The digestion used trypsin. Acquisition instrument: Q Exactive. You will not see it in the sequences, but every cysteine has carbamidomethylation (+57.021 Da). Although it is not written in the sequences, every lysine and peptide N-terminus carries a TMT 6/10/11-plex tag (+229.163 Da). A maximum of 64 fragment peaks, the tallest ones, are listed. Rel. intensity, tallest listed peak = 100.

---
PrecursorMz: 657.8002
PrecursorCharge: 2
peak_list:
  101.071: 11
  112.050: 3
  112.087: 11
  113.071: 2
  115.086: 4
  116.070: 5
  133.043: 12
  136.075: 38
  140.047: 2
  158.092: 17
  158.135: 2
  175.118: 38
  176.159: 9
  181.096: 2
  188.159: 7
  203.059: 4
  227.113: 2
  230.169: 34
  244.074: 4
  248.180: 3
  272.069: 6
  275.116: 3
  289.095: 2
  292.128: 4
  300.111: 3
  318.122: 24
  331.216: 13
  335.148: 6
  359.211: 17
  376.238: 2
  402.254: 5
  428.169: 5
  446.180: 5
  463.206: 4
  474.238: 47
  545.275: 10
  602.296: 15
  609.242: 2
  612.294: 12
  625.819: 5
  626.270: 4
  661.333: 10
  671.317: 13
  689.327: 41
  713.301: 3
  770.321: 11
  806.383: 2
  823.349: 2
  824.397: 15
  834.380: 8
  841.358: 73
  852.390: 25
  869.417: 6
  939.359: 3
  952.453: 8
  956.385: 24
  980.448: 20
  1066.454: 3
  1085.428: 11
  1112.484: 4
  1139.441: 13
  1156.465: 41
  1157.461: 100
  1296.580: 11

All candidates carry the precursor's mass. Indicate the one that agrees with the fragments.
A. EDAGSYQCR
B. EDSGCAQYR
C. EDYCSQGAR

Answer: A
Matched b and y ions stand at 15 for A, 5 for B and 5 for C.

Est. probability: 99%
Identified fragments:
841.358  y7+
474.238  b2+
689.327  b5+
136.075  imm Y
175.118  y1+
230.169  cleaved tag
852.390  b6+
318.122  y2-NH3+
956.385  y8+
980.448  b7+
158.092  y1-NH3+
359.211  b1+
602.296  b4+
824.397  a6+
671.317  b5-H2O+
331.216  a1+
133.043  imm C(cam)
112.087  imm R-NH3
770.321  y6+
101.071  imm Q
545.275  b3+
661.333  a5+
952.453  a7+
834.380  b6-H2O+
335.148  y2+
446.180  y3-NH3+
292.128  int. YQ
626.270  y4+
463.206  y3+
939.359  y8-NH3+
713.301  y5+
289.095  int. QC
609.242  y4-NH3+
823.349  y7-H2O+